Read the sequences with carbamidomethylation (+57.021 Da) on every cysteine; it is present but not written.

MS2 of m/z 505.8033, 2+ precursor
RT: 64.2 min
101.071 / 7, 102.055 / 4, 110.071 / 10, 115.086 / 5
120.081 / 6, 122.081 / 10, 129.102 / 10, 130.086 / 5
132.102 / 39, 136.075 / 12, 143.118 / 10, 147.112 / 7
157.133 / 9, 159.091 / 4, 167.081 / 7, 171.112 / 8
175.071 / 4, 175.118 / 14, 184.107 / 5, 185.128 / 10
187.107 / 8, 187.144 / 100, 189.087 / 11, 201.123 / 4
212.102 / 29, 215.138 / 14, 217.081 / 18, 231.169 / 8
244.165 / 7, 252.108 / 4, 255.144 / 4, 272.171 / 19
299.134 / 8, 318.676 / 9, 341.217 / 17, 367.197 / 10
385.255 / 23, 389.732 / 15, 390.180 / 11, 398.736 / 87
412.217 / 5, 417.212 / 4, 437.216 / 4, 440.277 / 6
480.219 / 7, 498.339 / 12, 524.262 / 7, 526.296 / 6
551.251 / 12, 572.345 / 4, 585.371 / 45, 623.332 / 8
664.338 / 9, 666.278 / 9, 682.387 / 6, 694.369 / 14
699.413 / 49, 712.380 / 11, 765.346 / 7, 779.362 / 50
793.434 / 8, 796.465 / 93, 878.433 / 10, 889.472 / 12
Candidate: TLPNSIIPR
Chance of being right: 99%
Also possible: none close
PTMs: none | Molecular formula: C45H79N13O13 | Error: +0.0 ppm | Backbone bonds with an ion: 7 of 8 | Protein's organism: Marchantia polymorpha | Order not fixed by the main ion series: T1-L2
Peak annotations: 175.118: y1 | 184.107: int. PN-CO | 187.144: a2 | 201.123: int. SI | 212.102: int. PN | 215.138: b2 | 255.144: y2-NH3 | 272.171: y2 | 299.134: int. PNS | 385.255: y3 | 389.732: y7-H2O++ | 398.736: y7++ | 412.217: int. LPNS | 498.339: y4 | 585.371: y5 | 682.387: y6-NH3 | 699.413: y6 | 796.465: y7

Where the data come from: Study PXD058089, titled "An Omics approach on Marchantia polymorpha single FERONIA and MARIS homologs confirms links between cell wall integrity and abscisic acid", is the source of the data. Sample from Marchantia polymorpha. Experimental condition: run type: fraction series; material: thallus with rhizoids; pooled conditions: Tak-1, Tak-2, Mpfer-1, Mpmri-1; extract: strong cation exchange fractionation; fraction: SCX fraction 7. Proteolysis was carried out with trypsin. Tandem mass spectra were obtained on Q Exactive Plus by means of HCD fragmentation.